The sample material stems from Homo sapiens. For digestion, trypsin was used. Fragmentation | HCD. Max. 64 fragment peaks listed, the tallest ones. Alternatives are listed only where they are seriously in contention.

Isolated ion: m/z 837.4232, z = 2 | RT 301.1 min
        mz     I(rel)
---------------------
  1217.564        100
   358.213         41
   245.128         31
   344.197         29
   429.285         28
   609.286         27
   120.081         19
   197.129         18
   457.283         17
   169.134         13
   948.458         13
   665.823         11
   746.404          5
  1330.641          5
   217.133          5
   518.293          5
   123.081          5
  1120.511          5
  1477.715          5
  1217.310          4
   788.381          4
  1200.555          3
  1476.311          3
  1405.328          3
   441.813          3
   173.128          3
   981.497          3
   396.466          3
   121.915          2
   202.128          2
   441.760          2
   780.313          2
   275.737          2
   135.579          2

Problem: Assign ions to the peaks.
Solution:
mz,ion
518.293,y4
746.404,y6
948.458,y8
1120.511,y10
1217.564,y11
609.286,y11++
1330.641,y12
665.823,y12++
1477.715,y13
197.129,b2
344.197,b3
457.283,b4
169.134,a2
429.285,a4
217.133,internal-PF-CO
245.128,internal-PF
358.213,internal-PFL
120.081,imm F

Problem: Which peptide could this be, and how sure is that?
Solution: VPFLPGDSDLDQ[Deamidated]LTR (0.99)